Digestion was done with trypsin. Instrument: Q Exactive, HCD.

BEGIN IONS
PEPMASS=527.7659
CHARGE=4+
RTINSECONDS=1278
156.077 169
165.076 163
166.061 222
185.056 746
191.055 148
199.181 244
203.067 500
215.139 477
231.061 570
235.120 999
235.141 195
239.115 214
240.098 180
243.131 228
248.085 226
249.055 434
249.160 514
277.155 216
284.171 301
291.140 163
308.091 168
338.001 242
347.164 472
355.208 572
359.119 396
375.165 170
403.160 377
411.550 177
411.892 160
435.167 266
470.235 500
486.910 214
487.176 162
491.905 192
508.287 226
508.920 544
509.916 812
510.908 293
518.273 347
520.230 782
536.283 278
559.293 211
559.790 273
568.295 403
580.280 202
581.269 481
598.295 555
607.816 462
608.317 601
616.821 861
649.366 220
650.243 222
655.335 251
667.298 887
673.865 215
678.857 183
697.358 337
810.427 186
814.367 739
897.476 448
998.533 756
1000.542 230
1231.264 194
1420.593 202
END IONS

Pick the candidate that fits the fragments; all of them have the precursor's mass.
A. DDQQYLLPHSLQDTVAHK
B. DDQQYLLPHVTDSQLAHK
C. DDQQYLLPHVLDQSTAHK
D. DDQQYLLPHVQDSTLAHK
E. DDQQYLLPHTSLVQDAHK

Answer: E

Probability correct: 0.99
Peak assignments: 203.067 -> a2, 231.061 -> b2, 284.171 -> y2, 291.140 -> y5-NH3^2, 355.208 -> y3, 359.119 -> b3, 411.550 -> y11^3, 470.235 -> y4, 487.176 -> b4, 536.283 -> int(PHTSL), 559.293 -> y10-H2O^2, 559.790 -> y10-H2O^2 isotope, 568.295 -> y10^2, 580.280 -> y5-H2O, 581.269 -> y5-NH3, 598.295 -> y5, 607.816 -> y11-H2O^2, 608.317 -> y11-H2O^2 isotope, 616.821 -> y11^2, 650.243 -> b5, 697.358 -> y6, 897.476 -> y8, 998.533 -> y9